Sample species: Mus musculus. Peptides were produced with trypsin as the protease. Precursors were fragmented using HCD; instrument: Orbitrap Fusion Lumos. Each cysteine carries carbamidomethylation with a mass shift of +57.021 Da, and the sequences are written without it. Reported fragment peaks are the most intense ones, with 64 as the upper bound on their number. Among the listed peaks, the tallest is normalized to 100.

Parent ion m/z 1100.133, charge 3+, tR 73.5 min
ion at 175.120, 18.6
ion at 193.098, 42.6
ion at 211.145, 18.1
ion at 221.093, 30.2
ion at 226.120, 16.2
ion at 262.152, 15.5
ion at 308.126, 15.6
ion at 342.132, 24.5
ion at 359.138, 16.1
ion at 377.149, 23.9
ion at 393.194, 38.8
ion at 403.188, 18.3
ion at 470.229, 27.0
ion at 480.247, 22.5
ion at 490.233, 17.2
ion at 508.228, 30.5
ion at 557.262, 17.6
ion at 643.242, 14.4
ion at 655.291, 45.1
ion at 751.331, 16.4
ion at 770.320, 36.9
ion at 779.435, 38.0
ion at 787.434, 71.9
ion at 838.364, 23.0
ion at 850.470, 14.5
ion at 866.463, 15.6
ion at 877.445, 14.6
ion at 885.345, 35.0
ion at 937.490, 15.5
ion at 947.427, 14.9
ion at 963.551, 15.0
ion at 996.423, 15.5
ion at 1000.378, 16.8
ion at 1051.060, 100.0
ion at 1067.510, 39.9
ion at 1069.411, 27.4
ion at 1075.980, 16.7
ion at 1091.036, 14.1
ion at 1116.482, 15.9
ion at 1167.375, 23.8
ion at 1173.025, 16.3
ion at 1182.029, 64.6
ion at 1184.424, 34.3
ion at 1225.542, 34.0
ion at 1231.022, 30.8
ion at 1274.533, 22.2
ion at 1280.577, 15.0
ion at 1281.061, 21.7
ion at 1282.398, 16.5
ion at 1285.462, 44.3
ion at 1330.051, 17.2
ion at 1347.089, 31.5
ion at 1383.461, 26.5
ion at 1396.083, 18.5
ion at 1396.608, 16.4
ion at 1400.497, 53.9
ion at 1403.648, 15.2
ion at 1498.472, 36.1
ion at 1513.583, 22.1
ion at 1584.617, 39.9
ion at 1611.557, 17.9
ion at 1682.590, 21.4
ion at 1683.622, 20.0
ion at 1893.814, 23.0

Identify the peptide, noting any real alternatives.
GYSSLDQSPDEKPLVALDTDS(ph)DDDFDMSR (prob. 99%)

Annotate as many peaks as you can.
175.120 (y1+); 193.098 (a2+); 211.145 (internal PL); 221.093 (b2+); 262.152 (y2+); 308.126 (b3+); 342.132 (internal PDE); 377.149 (b4-H2O+); 393.194 (y3+); 403.188 (internal SSLD); 470.229 (internal PDEK); 490.233 (b5-H2O+); 508.228 (y4+); 643.242 (y11-H3PO4++); 655.291 (y5+); 751.331 (b7+); 770.320 (y6+); 838.364 (b8+); 885.345 (y7+); 947.427 (y17-H3PO4++); 1000.378 (y8+); 1069.411 (y9-H3PO4+); 1075.980 (y19-H3PO4++); 1167.375 (y9+); 1182.029 (y21-H3PO4++); 1184.424 (y10-H3PO4+); 1225.542 (y22-H3PO4++); 1231.022 (y21++); 1274.533 (y22++); 1282.398 (y10+); 1285.462 (y11-H3PO4+); 1330.051 (y23-NH3++); 1347.089 (b25-H3PO4++); 1383.461 (y11+); 1396.083 (b25++); 1400.497 (y12-H3PO4+); 1403.648 (y25-H3PO4++); 1498.472 (y12+); 1513.583 (y13-H3PO4+); 1584.617 (y14-H3PO4+); 1611.557 (y13+); 1682.590 (y14+); 1893.814 (y17-H3PO4+)

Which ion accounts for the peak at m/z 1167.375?
m/z 1167.375: y9+, the last 9 residues (SDDDFDMSR), charge 1+.